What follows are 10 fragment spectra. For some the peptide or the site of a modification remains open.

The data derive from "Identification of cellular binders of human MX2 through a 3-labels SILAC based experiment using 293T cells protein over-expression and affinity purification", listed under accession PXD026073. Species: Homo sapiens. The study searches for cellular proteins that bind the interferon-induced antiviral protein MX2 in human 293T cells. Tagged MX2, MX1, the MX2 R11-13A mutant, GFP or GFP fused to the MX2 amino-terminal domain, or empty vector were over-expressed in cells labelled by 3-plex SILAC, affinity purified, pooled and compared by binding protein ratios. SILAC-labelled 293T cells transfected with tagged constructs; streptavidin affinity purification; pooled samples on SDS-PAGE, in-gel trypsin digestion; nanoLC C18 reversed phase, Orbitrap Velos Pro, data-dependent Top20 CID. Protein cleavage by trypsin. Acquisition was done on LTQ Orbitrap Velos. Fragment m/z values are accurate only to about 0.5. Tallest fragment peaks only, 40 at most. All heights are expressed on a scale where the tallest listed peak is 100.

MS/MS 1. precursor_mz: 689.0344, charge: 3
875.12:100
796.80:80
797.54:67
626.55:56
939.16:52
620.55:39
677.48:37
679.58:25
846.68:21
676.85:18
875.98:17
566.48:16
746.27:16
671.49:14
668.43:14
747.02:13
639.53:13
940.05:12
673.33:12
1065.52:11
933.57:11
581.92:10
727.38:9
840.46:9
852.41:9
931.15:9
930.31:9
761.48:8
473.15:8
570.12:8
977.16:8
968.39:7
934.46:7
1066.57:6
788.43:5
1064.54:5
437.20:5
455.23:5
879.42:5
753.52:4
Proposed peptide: STQGVTLTDLQEAEK[Label:13C(6)15N(2)]TIGR[Label:13C(6)15N(4)]
ID confidence: 90%
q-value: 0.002; Organism: Homo sapiens
Annotation: b5-H2O at 455.23; b5 at 473.15; y10++ at 581.92; y17+++ at 626.55; y11++ at 639.53; b13++ at 673.33; y13++ at 746.27; b8 at 788.43; y14++ at 796.80; y15++ at 846.68; y16++ at 875.12; y17++ at 939.16

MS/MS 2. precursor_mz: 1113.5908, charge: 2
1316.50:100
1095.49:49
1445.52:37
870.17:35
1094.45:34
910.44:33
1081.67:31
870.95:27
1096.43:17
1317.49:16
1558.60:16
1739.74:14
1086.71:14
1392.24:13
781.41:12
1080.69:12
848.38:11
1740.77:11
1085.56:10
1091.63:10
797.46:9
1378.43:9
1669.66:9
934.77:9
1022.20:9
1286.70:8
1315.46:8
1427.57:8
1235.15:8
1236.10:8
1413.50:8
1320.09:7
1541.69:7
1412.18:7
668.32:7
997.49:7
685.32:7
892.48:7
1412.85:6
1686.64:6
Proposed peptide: ALLELQLEPEELYQTFQR[Label:13C(6)]
ID confidence: 90%
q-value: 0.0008; Organism: Homo sapiens
Annotation: b6 at 668.32; y5 at 685.32; b7 at 781.41; y6 at 848.38; b8-H2O at 892.48; b8 at 910.44; y10 at 1316.50; y10 isotope at 1317.49; b12 at 1378.43; y11-H2O at 1427.57; y11 at 1445.52; y12 at 1558.60; b14 at 1669.66; y13 at 1686.64

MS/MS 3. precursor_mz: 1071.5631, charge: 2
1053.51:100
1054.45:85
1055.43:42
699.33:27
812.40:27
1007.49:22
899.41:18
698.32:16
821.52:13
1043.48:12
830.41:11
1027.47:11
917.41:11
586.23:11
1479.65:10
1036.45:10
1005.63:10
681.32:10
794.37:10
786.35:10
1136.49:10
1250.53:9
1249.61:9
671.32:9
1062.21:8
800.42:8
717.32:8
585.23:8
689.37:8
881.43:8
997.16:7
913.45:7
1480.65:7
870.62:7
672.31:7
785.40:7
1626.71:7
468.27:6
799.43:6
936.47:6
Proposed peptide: C[Carbamidomethyl]LELFTELAEDK[Label:2H(4)]ENYK[Label:2H(4)]K[Label:2H(4)]
ID confidence: 90%
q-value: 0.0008; Organism: Homo sapiens
Annotation: y5-H2O at 671.32; y5 at 689.37; y6 at 821.52; y14++ at 870.62; y7 at 936.47; parent-H2O++ at 1062.21; y9 at 1136.49; y10 at 1249.61; y12 at 1479.65; y12 isotope at 1480.65; y13 at 1626.71

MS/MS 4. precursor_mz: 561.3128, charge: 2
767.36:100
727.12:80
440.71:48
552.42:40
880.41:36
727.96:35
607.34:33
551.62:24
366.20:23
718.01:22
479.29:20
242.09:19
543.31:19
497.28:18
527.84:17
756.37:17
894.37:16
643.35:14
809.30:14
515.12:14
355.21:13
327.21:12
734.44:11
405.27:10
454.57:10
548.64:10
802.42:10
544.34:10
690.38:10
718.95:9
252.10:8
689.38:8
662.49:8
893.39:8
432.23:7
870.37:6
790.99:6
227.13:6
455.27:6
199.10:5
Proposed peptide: AGIIC[Carbamidomethyl]QLNAR[Label:13C(6)]
ID confidence: 99%
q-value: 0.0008; Organism: Homo sapiens
Annotation: b3 at 242.09; y2 at 252.10; a4 at 327.21; b4 at 355.21; y3 at 366.20; y7++ at 440.71; y4 at 479.29; y8++ or b5-H2O at 497.28; b5 at 515.12; parent-H2O++ at 552.42; y5 at 607.34; b6 at 643.35; b7 at 756.37; y6 at 767.36; b8 at 870.37; y7 at 880.41

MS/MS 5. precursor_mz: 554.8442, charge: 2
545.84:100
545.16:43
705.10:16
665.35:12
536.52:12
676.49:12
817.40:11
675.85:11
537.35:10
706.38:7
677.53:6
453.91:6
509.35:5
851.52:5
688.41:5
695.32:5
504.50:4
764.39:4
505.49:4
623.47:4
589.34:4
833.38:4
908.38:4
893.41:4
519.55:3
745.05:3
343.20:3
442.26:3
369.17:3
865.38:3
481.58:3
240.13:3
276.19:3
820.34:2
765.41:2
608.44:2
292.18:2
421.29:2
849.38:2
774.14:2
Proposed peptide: EQEVNILK[Label:2H(4)]K[Label:2H(4)]
ID confidence: 50%
Annotation: b2-H2O at 240.13; b3-H2O at 369.17; y4 at 509.35; parent-H2O++ at 545.84; y5 at 623.47; b6-H2O at 695.32; y7 at 851.52

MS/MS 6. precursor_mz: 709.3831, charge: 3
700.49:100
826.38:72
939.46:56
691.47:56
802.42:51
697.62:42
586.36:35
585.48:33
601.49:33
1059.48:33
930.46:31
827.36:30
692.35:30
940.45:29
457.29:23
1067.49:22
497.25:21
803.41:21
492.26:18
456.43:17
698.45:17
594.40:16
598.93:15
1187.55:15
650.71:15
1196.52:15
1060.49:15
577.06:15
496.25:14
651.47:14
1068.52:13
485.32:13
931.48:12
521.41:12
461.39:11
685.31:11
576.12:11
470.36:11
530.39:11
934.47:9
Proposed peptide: NR[Label:13C(6)]YSWLLQEQSETATK[Label:2H(4)]R[Label:13C(6)]
ID confidence: 90%
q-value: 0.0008; Organism: Homo sapiens
Annotation: b7++ at 470.36; y4 at 485.32; y9-H2O++ at 521.41; y9++ at 530.39; y5 at 586.36; y10++ at 594.40; b9++ at 598.93; y11++ at 650.71; a5 at 685.31; y7 at 802.42; y7 isotope at 803.41; b6 at 826.38; b6 isotope at 827.36; y8 at 930.46; y8 isotope at 931.48; b7 at 939.46; b7 isotope at 940.45; y9 at 1059.48; y9 isotope at 1060.49; b8 at 1067.49; b8 isotope at 1068.52; y10 at 1187.55; b9 at 1196.52

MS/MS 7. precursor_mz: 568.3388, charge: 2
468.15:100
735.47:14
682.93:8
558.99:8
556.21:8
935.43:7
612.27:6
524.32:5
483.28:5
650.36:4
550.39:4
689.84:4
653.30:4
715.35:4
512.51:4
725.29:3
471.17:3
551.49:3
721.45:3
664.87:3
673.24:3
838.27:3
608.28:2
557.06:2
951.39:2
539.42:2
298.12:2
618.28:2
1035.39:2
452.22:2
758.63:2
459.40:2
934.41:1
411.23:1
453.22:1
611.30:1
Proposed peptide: SLPLLEGQIR[Label:13C(6)15N(4)]
ID confidence: 99%
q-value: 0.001; Organism: Homo sapiens
Annotation: y8++ at 468.15; y4 at 483.28; b5 at 524.32; parent-H2O++ at 558.99; y5 at 612.27; b6 at 653.30; y6 at 725.29; y8 at 935.43; b9 at 951.39

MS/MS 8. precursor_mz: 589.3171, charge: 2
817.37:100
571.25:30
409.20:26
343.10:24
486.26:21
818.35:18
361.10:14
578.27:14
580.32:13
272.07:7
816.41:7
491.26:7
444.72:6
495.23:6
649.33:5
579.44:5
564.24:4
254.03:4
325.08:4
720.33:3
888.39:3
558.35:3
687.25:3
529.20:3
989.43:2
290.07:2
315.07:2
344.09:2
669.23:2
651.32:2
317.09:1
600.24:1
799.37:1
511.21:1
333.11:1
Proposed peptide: TSTAPAASPNVR[Label:13C(6)]
ID confidence: 99%
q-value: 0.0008; Organism: Homo sapiens
Annotation: b3-H2O at 272.07; b3 at 290.07; y6++ at 325.08; b4-H2O at 343.10; b4 at 361.10; y8++ at 409.20; y9++ at 444.72; y10-H2O++ at 486.26; y4 at 491.26; y10++ at 495.23; b6-H2O at 511.21; b6 at 529.20; y5 at 578.27; y5 isotope at 579.44; parent-H2O++ at 580.32; b7 at 600.24; y6 at 649.33; b8-H2O at 669.23; b8 at 687.25; y7 at 720.33; y8-H2O at 799.37; y8 at 817.37; y8 isotope at 818.35; y9 at 888.39; y10 at 989.43

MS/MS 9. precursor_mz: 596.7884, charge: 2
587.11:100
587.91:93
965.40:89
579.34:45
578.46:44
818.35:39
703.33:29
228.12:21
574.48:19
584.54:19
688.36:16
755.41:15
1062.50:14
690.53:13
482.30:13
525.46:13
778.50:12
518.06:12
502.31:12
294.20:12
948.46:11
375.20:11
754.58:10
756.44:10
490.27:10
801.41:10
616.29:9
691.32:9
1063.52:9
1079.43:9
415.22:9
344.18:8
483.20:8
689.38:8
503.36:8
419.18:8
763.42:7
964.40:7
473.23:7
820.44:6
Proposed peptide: INFDSNSAYR[Label:13C(6)]
ID confidence: 99%
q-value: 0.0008; Organism: Homo sapiens
Annotation: b2 at 228.12; y2 at 344.18; b3 at 375.20; y3 at 415.22; b4-NH3 at 473.23; b4 at 490.27; y4 at 502.31; y5 at 616.29; b6 at 691.32; y6 at 703.33; y7-NH3 at 801.41; y7 at 818.35; y8-NH3 at 948.46; y8 at 965.40; y9-NH3 at 1062.50; y9-NH3 isotope at 1063.52; y9 at 1079.43

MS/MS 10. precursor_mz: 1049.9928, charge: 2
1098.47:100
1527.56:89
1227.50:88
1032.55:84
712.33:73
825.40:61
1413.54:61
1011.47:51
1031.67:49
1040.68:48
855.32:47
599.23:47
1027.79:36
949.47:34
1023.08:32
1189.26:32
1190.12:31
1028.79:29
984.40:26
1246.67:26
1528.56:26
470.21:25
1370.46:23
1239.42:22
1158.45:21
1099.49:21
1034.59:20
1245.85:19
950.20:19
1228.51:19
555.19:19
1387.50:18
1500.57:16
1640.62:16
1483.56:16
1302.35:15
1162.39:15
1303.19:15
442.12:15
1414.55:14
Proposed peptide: QSDQINWESWLLEDSSR[Label:13C(6)]
ID confidence: 99%
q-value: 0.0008; Organism: Homo sapiens
Annotation: b4-NH3 at 442.12; y4 at 470.21; b5-NH3 at 555.19; y5 at 599.23; y6 at 712.33; y7 at 825.40; b7-NH3 at 855.32; b8-NH3 at 984.40; y8 at 1011.47; parent-H2O++ at 1040.68; y9 at 1098.47; y9 isotope at 1099.49; y10 at 1227.50; y10 isotope at 1228.51; b11-NH3 at 1370.46; b11 at 1387.50; y11 at 1413.54; y11 isotope at 1414.55; b12-NH3 at 1483.56; b12 at 1500.57; y12 at 1527.56; y12 isotope at 1528.56; y13 at 1640.62